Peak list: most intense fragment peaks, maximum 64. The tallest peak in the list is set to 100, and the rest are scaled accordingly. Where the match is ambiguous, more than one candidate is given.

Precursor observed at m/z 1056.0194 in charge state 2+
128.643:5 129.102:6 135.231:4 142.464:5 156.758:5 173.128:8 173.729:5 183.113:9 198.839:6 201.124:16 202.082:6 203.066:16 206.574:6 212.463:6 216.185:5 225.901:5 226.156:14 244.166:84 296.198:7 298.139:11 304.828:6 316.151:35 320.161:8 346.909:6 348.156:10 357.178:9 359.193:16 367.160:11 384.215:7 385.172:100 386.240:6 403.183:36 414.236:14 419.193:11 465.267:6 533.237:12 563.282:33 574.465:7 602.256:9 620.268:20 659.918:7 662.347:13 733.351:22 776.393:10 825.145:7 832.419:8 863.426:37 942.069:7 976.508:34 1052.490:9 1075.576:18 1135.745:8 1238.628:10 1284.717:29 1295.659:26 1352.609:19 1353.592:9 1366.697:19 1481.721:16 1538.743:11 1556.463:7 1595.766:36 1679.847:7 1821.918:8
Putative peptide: SDLSIGGN[+0.9840]AGYVLSNVGFDPK
Probability correct: 99%
PTMs: deamidation on N8
Molecular formula: C93H143N23O33
Calculated mass: 2110.0219 Da
Precursor mass error: +1.1 ppm
Matched intensity: 67%
Bond coverage: 17 of 20
Residues whose order the peaks leave open: S1-D2, G17-F18, P20-K21
Peak assignments: 385.17 = b_4-H2O, 244.17 = y_2, 863.43 = y_8, 1595.77 = y_16, 403.18 = b_4, 316.15 = b_3, 976.51 = y_9, 563.28 = y_5, 1295.66 = y_12, 1366.70 = y_13, 1075.58 = y_10, 203.07 = b_2, 201.12 = int LS, 1481.72 = y_14, 359.19 = y_3, 226.16 = y_2-H2O, 414.24 = int VLSN, 662.35 = y_6, 298.14 = b_3-H2O, 1538.74 = y_15, 419.19 = int VGFD, 776.39 = y_7, 1238.63 = y_11, 183.11 = int LS-H2O, 173.13 = int LS-CO, 320.16 = int GYV, 202.08 = int SN, 129.10 = y_1-H2O

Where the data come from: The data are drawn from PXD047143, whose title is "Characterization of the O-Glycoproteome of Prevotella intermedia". Species: Prevotella intermedia ATCC 25611 = DSM 20706. Sample conditions: strain: ATCC 25611. The protein sample was treated with trypsin for digestion. MS instrument: Orbitrap Fusion Lumos.